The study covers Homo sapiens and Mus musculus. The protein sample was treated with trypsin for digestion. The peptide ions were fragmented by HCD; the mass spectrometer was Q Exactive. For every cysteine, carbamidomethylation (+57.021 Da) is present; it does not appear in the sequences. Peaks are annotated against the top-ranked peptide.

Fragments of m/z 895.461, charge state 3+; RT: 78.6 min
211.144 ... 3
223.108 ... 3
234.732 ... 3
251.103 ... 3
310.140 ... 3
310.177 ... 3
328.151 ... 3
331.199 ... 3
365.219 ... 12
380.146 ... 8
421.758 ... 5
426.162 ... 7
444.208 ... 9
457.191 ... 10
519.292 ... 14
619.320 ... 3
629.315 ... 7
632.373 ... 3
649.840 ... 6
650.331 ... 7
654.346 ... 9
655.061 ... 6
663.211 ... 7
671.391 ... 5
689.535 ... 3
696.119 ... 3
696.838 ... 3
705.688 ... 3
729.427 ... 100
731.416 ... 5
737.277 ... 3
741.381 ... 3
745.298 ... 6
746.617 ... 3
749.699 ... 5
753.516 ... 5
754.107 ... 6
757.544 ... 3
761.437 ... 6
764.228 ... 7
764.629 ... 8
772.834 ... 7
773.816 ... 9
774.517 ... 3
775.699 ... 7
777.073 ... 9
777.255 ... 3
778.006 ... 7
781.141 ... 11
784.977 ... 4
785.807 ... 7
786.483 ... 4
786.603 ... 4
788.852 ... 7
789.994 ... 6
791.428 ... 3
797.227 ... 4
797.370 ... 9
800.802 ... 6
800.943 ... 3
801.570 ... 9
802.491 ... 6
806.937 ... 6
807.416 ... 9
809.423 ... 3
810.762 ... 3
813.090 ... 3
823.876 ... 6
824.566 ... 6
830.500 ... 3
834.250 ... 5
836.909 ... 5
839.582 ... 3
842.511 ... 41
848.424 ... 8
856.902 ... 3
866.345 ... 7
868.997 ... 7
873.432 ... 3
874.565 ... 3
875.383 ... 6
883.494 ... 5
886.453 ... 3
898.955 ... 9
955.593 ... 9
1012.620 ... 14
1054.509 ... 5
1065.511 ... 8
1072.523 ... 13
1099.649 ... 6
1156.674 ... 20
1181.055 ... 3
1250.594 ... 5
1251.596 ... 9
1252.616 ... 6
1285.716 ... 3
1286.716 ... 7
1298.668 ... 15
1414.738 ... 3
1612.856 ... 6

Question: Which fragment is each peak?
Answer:
  519.292 y5
  632.373 y6 +L
  729.427 y7 +P
  365.219 y7 2+
  842.511 y8 +L
  421.758 y8 2+
  955.593 y9 +I
  1012.620 y10 +G
  1099.649 y11 +S
  1156.674 y12 +G
  1285.716 y13 +E
  1414.738 y14 +E
  1612.856 y16 +PT
  806.937 y16 2+
  444.208 b4
  654.346 b6 +PL
  741.381 b7 +S
  1072.523 b10 +TTE
  1054.509 b10-H2O
  1252.616 b12-H2O
  310.140 int. TEP-H2O
  328.151 int. TEP
  457.191 int. EPTE
  629.315 int. PLSTTE

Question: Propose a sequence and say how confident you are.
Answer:
- DAKEPLSTTEPTEEGSGILPLGSVTR | 0.99

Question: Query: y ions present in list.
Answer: y5, y6, y7, y8, y9, y10, y11, y12, y13, y14 and y16.

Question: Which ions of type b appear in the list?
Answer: b4, b6, b7 and b10.